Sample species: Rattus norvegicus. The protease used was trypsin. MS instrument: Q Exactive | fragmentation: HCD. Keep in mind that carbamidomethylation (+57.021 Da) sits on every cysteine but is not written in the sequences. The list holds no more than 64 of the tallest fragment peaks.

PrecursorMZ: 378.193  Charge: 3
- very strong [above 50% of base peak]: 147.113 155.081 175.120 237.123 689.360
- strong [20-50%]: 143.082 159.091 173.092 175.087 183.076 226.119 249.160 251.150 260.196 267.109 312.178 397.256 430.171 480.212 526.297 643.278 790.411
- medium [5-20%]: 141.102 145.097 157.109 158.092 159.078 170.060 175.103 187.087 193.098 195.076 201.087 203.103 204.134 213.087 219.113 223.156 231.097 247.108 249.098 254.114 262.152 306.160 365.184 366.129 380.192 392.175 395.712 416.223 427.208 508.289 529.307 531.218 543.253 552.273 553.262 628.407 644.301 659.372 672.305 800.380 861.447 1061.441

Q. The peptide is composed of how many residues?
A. It contains 10 residues.

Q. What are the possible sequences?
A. EAAATYEHIK (prob. 99%)

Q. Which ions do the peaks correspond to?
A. 147.113 is y1 +K | 260.196 is y2 +I | 397.256 is y3 +H | 526.297 is y4 +E | 689.360 is y5 +Y | 790.411 is y6 +T | 395.712 is y6^2 | 861.447 is y7 +A | 201.087 is b2 +EA | 508.289 is y4-H2O | 183.076 is b2-H2O | 254.114 is b3-H2O | 173.092 is a2 | 380.192 is internal-EHI | 430.171 is internal-YEH | 531.218 is internal-TYEH | 543.253 is internal-YEHI

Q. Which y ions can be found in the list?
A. y1, y2, y3, y4, y5, y6 and y7.

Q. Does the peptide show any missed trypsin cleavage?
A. Missed cleavages: none.

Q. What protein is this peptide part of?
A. Dehydrogenase/reductase SDR family member 11 (Dhrs11, G3V978), residues 286 to 295.